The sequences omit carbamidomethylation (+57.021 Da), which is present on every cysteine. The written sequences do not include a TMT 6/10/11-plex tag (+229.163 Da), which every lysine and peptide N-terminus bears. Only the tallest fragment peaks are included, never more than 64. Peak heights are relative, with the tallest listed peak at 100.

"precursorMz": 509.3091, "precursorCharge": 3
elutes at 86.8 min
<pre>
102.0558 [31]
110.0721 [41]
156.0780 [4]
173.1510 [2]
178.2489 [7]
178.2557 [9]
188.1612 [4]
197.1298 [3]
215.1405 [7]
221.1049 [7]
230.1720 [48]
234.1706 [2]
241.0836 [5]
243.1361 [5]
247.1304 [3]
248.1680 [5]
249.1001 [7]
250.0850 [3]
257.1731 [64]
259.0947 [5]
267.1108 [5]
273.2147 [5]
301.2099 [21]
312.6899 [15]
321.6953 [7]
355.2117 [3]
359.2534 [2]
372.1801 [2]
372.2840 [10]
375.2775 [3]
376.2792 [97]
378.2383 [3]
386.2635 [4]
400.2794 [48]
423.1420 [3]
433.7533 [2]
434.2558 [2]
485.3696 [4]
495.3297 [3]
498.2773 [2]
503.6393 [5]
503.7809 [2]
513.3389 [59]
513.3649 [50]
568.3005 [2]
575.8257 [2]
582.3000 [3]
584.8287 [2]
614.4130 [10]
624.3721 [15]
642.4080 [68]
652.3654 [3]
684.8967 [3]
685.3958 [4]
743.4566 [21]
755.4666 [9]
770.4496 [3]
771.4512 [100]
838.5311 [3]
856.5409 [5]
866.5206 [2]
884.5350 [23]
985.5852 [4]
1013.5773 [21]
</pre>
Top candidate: AVLEELEHK
Conf.: 0.99
Bond coverage: 8 of 8; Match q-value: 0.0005; Stretches of unproven order: none
Fragment ions:
* 376.2792 = y1
* 513.3389 = y2
* 257.1731 = y2 2+
* 321.6953 = y3 2+
* 755.4666 = y4
* 378.2383 = y4 2+
* 301.2099 = b1
* 400.2794 = b2
* 513.3649 = b3
* 642.4080 = b4
* 771.4512 = b5
* 884.5350 = b6
* 1013.5773 = b7
* 575.8257 = b8 2+
* 359.2534 = y1-NH3
* 495.3297 = y2-H2O
* 624.3721 = y3-H2O
* 312.6899 = y3-H2O 2+
* 433.7533 = y5-H2O 2+
* 498.2773 = y6-H2O 2+
* 866.5206 = b6-H2O
* 273.2147 = a1
* 372.2840 = a2
* 485.3696 = a3
* 614.4130 = a4
* 743.4566 = a5
* 856.5409 = a6
* 985.5852 = a7
* 215.1405 = internal LE-CO
* 241.0836 = internal EE-H2O
* 243.1361 = internal LE
* 249.1001 = internal EH-H2O
* 259.0947 = internal EE
* 267.1108 = internal EH
* 372.1801 = internal LEE
* 102.0558 = imm. E
* 110.0721 = imm. H
* 230.1720 = whole tag
* 434.2558 = y5-H2O 2+ isotope

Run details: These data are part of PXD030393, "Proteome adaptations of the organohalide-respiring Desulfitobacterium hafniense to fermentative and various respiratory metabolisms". The sample originates from Desulfitobacterium hafniense DCB-2. The sample: strain: DCB-2; material: cells; extract: OFF-Gel peptide fraction; fraction: 03. The enzyme used for digestion was trypsin. Peptides were fragmented with HCD and the spectra were recorded on Orbitrap Fusion Lumos.